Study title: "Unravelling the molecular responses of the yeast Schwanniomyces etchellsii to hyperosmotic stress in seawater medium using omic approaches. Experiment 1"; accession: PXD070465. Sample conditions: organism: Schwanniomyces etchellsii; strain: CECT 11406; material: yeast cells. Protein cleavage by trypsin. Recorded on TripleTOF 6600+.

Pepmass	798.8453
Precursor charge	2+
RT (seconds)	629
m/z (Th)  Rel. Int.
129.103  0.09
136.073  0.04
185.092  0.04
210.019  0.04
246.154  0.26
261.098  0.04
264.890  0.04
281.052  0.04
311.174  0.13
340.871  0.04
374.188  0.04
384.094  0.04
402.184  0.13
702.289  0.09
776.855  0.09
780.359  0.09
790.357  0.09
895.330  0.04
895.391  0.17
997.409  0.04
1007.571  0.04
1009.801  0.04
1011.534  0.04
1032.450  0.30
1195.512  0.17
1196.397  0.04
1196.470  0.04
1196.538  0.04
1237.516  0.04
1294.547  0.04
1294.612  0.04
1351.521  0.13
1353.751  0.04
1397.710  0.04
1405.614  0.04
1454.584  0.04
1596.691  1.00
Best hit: AAC[Carbamidomethyl]VYHDGTFNDAR
Probability correct: 90%
Alternatives: none
Modifications: carbamidomethylation on C3 | Elemental formula: C67H97N21O23S | Error: -1.7 ppm | Bonds covered: 6 of 13 | Measured neutral mass: 1595.676 Da | Residues the ladder does not order: C3-V4, G8-D12, A13-R14
Ions assigned:
| m/z | ion |
|---|---|
| 136.07 | immonium Y |
| 246.15 | y2 |
| 402.18 | b4 |
| 780.36 | y7 |
| 895.39 | y8 |
| 1032.45 | y9 |
| 1195.51 | y10 |
| 1351.52 | b12 |
| 1454.58 | y12 |